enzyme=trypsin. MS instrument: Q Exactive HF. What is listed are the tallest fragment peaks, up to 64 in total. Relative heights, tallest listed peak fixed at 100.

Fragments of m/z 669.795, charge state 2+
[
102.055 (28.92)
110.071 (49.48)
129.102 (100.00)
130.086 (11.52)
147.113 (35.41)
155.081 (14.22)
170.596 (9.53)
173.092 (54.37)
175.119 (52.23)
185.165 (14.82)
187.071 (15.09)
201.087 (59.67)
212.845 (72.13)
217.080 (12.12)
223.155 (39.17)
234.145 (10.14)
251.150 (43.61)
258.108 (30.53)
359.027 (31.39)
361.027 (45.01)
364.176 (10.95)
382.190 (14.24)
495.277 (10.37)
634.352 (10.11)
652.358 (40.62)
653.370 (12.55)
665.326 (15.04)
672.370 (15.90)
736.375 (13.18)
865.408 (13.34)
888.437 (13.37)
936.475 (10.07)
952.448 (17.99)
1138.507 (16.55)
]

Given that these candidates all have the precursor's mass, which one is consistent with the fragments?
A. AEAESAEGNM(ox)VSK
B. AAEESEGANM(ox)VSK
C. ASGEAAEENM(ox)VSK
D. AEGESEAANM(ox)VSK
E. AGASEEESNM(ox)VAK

D. b and y ions with a match: 4 for A, 3 for B, 2 for C, 9 for D and 2 for E.

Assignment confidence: 0.99
Explained peaks: 102.055 -> imm E | 129.102 -> y1-H2O | 130.086 -> y1-NH3 | 147.113 -> y1 | 173.092 -> a2 | 201.087 -> b2 | 234.145 -> y2 | 258.108 -> b3 | 665.326 -> y6 | 672.370 -> y7-CH4SO | 736.375 -> y7 | 865.408 -> y8 | 888.437 -> y9-CH4SO | 952.448 -> y9 | 1138.507 -> y11